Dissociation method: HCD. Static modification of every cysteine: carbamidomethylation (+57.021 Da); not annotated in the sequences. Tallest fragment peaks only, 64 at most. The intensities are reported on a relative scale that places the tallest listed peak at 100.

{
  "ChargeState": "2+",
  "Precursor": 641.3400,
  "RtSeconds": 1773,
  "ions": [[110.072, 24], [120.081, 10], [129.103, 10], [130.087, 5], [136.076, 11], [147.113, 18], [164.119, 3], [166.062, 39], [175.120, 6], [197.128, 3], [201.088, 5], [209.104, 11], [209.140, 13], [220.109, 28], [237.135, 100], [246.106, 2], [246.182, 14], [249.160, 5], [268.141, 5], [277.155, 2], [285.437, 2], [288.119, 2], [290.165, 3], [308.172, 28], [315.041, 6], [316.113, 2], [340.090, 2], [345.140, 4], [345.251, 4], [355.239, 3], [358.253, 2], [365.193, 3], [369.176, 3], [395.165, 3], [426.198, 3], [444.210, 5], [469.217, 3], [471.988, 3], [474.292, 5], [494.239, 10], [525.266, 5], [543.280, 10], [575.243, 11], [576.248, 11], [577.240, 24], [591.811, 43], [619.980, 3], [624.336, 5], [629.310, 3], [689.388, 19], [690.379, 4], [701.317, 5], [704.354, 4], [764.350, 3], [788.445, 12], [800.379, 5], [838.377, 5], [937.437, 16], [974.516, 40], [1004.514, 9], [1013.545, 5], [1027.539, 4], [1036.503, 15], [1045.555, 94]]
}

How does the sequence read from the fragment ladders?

Charge 2+ and m/z 641.3400 put the neutral mass of the precursor at 1280.665 Da.

The y ladder begins at 19.018 (water plus a proton) and is read from the C-terminus:
y1 147.113: +128.095 = K
y2 246.182: +99.069 = V
y3 345.251: +99.069 = V
y4 474.292: +129.041 = E
y ion 689.388: +215.096 = a gap that could be N + T, or Q + S
y ion 788.445: +99.057 = V
y ion 974.516: +186.071 = a gap that could be W, or A + D, or E + G
y ion 1045.555: +71.039 = A
Going from the last y ion to the whole peptide (MH+): 236.12 = a gap that could be H + V

With a proton (1.007) as the starting point, the b ladder from the N-terminus reads:
b2 237.135: +236.128 = a gap that could be H + V
b3 308.172: +71.037 = A
b4 365.193: +57.021 = G
b5 494.239: +129.046 = E
b ion 937.437: +443.198 = a stretch of undetermined residues
b ion 1036.503: +99.066 = V
Last b -> MH+ - H2O (whole peptide): 227.16 = a gap that could be K + V

That gives (236.128 Da)AGEV(215.096 Da)EVVK; these steps do not settle the rest.

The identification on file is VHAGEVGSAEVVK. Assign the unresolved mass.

Gap 236.128 -> VH (236.127)
Gap 215.096 -> GSA (215.091)
The whole peptide comes to 1280.672 Da, against 1280.665 measured.

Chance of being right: 90%
Annotation: 147.113 y1, 246.182 y2, 345.251 y3, 474.292 y4, 689.388 y7, 788.445 y8, 974.516 y10, 1045.555 y11, 591.811 y12^2+, 237.135 b2, 308.172 b3, 365.193 b4, 494.239 b5, 937.437 b10, 1036.503 b11, 129.103 y1-18, 130.087 y1-17, 1027.539 y11-18, 290.165 b3-18, 209.140 a2, 201.088 internal-AE, 209.104 internal-HA, 288.119 internal-SAE, 345.140 internal-GSAE, 110.072 immonium H